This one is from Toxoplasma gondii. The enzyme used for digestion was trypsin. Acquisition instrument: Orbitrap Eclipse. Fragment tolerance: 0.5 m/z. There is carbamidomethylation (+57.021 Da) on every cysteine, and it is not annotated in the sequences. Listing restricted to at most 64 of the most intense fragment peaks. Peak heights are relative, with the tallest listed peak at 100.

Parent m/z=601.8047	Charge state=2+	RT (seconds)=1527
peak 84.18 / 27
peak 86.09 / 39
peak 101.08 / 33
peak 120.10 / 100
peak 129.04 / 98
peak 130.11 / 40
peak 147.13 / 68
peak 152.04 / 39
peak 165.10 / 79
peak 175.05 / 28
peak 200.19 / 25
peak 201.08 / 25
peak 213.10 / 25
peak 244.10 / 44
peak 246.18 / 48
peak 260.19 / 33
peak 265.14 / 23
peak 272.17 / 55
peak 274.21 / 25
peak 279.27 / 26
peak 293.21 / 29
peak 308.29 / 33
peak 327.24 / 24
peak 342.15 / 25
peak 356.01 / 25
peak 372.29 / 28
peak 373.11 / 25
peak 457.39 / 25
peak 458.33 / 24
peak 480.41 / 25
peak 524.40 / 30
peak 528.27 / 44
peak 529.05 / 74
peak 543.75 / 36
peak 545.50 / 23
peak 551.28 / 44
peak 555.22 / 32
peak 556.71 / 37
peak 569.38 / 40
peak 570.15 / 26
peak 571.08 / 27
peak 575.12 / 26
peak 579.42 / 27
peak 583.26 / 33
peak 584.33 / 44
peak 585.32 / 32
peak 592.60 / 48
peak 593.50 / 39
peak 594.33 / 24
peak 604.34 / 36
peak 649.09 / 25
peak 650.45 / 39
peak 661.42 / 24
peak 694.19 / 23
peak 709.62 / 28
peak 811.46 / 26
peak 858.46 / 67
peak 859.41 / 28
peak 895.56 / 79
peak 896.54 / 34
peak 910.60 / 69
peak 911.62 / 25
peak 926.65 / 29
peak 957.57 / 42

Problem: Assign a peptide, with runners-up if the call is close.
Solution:
1. FCADHNLVVK - 0.99

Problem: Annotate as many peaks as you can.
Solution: 86.09 Imm-L/I; 147.13 y1; 246.18 y2; 308.29 b2; 327.24 y3-H2O; 528.27 y9++; 592.60 precursor-H2O++; 709.62 y6; 858.46 b7; 859.41 b7 iso1; 895.56 y8; 896.54 y8 iso1; 957.57 b8

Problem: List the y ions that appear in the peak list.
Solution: y1, y2, y6, y8 and y9.

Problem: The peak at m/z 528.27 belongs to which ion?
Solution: Peak m/z 528.27 -> y9++: the last 9 residues (CADHNLVVK), charge 2+.

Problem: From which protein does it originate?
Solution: KH domain protein (TGME49_280370, S8GMW2), residues 454 to 463.